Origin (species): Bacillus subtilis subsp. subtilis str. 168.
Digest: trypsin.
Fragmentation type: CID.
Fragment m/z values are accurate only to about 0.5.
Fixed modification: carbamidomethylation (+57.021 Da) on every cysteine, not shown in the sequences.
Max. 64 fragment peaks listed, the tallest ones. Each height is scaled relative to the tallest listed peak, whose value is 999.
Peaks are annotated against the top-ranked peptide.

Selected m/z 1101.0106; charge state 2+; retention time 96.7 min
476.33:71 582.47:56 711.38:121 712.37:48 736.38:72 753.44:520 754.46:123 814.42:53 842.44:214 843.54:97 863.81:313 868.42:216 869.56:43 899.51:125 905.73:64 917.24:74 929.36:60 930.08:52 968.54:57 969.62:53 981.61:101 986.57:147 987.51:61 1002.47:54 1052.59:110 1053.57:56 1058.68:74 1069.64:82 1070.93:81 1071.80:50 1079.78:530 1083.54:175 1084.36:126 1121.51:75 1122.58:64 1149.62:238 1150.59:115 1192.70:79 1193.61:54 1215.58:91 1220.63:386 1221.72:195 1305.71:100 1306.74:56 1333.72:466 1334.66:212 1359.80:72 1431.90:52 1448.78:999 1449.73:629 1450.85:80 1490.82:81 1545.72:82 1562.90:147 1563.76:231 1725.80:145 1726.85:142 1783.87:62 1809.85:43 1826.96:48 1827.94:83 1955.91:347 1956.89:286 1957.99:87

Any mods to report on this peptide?
Yes, the following: cyclisation to pyroglutamate on the N-terminus.

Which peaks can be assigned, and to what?
y4 (476.33), y6 +NY (753.44), y7 +D (868.42), y8 +L (981.61), y9 +A (1052.59), y10 +Y (1215.58), y12 +GS (1359.80), y13 +M (1490.82), y16++ +GRE (917.24), b6 (582.47), b7 +E (711.38), b8 +M (842.44), b9 +G (899.51), b10 +S (986.57), b11 +Y (1149.62), b12 +A (1220.63), b13 +L (1333.72), b14 +D (1448.78), b15 +N (1562.90), b16 +Y (1725.80), b16++ (863.81), b17 +T (1826.96), b18 +E (1955.91), y6-NH3 (736.38), b10-H2O (968.54), b15-NH3 (1545.72), b17-NH3 (1809.85), a8 (814.42), a11 (1121.51), a12 (1192.70), a13 (1305.71), b7 isotope (712.37), y6 isotope (754.46), b8 isotope (843.54), y7 isotope (869.56), b10 isotope (987.51), y9 isotope (1053.57), b11 isotope (1150.59), b12 isotope (1221.72), b13 isotope (1334.66), b14 isotope (1449.73), b16 isotope (1726.85), b18 isotope (1956.89)

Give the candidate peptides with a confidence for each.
{"(pyro)-QSGLGREMGSYALDNYTEVK": "almost certain"}

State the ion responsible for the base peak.
The m/z 1448.78 peak is b14, meaning the first 14 residues (QSGLGREMGSYALD), charge 1+.

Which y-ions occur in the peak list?
y4, y6, y7, y8, y9, y10, y12, y13 and y16.

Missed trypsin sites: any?
1 left uncut: after R6.